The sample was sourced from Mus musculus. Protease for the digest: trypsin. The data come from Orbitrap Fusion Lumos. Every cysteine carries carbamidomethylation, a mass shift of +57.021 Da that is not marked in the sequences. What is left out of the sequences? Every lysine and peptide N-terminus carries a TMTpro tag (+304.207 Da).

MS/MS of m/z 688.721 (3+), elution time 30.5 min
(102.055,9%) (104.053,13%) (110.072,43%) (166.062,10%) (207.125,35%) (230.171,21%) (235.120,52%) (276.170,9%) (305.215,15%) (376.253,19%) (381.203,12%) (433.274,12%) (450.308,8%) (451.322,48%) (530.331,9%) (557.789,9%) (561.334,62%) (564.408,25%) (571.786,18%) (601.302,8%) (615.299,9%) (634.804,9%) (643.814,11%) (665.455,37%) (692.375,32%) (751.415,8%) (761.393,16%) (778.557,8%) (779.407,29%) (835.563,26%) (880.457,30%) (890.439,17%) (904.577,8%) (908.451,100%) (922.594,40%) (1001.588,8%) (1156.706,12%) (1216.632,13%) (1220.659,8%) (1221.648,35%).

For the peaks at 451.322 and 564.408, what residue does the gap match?
Observed difference: 113.086. Matching residue: leucine or isoleucine (L/I). Residue mass: 113.084.

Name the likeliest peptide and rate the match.
AGQMSEPHSGLTLK, probability 99%

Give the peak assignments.
102.055,imm. E
104.053,imm. M
110.072,imm. H
207.125,internal PH-28
235.120,internal PH
305.215,cleaved tag
376.253,b1
433.274,b2
451.322,y1
530.331,y7(2+)
561.334,b3
564.408,y2
571.786,b8(2+)
615.299,b9(2+)
634.804,b10-18(2+)
643.814,b10(2+)
665.455,y3
692.375,b4
751.415,a5
761.393,b5-18
779.407,b5
835.563,y5
880.457,a6
890.439,b6-18
904.577,y6-18
908.451,b6
922.594,y6
1156.706,y8

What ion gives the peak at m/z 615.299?
It is b9(2+) at m/z 615.299: the first 9 residues (AGQMSEPHS), charge 2+.